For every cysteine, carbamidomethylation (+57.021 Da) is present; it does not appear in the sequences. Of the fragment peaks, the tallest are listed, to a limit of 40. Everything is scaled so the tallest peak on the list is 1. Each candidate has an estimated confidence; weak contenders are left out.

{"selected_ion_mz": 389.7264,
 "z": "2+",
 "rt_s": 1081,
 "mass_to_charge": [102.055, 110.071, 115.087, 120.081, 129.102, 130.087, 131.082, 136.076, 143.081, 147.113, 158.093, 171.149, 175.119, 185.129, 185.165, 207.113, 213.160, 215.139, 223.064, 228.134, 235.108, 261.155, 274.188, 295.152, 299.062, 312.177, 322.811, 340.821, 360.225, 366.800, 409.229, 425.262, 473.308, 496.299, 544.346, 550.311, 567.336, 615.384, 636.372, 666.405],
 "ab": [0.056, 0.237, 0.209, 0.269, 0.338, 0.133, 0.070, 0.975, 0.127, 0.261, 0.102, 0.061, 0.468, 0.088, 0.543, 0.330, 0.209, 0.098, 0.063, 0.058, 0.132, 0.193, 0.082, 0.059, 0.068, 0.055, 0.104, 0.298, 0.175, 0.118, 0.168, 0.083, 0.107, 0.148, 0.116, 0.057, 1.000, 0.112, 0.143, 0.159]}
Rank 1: YAAIVNK 99%
Mods: none; Mass error: -0.3 ppm; Bonds covered: 6 of 6; Organism: Mycobacterium tuberculosis; Order not fixed by the main ion series: none
Fragment ions: [(129.102, "y1-H2O"), (130.087, "y1-NH3"), (136.076, "immonium Y"), (147.113, "y1"), (207.113, "a2"), (235.108, "b2"), (261.155, "y2"), (360.225, "y3"), (473.308, "y4"), (544.346, "y5"), (615.384, "y6")]

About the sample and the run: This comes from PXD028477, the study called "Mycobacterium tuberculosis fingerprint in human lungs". The study's record names Homo sapiens and Mycobacterium tuberculosis H37Rv. Conditions of this sample: material: exhaled breath condensate; extract: total protein, trypsin digest. Proteins were subjected to digestion with trypsin. Recorded on Q Exactive HF-X.